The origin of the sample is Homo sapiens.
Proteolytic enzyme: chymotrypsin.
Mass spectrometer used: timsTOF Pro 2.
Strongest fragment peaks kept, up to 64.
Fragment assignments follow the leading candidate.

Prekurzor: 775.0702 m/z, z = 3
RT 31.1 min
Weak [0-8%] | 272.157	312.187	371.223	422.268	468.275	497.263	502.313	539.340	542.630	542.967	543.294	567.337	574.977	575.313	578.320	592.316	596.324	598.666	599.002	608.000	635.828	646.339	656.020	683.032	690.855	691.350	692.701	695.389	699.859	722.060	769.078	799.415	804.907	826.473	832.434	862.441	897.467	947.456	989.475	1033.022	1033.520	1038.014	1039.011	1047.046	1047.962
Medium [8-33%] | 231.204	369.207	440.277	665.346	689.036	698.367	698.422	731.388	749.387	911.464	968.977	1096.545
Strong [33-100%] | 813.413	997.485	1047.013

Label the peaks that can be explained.
y7 = 698.422, y8 +Q = 826.473, b7 = 832.434, b8 +D = 947.456, b10^2 +HV = 592.316, b11^2 +S = 635.828, b12^2 +Q = 699.859, b13^2 +V = 749.387, b14^2 +Q = 813.413, b16^2 +PV = 911.464, b17^2 +D = 968.977, b18^2 +G = 997.485, b19^2 +V = 1047.013, b20^2 +V = 1096.545, b12-H2O^2 = 690.855, b12-NH3^2 = 691.350, b14-NH3^2 = 804.907, b19-H2O^2 = 1038.014, precursor-H2O^3 = 769.078

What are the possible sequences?
LGNRDYIDHVSQVQPVDGVVL [99%]